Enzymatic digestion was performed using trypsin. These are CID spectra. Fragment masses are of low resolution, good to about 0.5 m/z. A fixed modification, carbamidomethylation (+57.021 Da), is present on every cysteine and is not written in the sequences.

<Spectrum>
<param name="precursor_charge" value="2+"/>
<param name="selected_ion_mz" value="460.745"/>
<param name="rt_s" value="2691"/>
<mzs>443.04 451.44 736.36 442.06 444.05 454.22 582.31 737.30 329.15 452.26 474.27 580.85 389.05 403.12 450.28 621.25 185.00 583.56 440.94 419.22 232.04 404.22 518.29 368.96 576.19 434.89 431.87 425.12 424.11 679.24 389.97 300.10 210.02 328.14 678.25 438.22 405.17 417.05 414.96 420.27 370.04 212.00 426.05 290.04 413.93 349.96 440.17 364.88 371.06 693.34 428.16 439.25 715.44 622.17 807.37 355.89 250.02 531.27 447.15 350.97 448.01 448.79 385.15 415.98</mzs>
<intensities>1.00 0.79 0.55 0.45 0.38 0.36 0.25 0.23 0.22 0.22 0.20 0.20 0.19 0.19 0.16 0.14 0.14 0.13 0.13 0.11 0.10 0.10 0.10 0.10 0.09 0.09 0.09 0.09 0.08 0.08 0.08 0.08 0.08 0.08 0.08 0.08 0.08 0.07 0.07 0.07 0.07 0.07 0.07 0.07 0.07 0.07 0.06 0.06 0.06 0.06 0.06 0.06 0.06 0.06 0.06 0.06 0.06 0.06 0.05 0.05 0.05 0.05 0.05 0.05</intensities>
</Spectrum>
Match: LADFALDR (prob. 99%)
PTMs: none
Molecular formula: C41H65N11O13
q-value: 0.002
Precursor neutral mass: 919.475 Da
Order not shown by the fragments: D7-R8
Ion assignments: 290.04: y(2)+ | 403.12: y(3)+ | 474.27: y(4)+ | 621.25: y(5)+ | 736.36: y(6)+ | 368.96: y(6)++ | 807.37: y(7)+ | 185.00: b(2)+ | 300.10: b(3)+ | 447.15: b(4)+ | 518.29: b(5)+ | 385.15: y(3)-H2O+ | 451.44: parent-H2O++ | 622.17: y(5)+ 13C | 737.30: y(6)+ 13C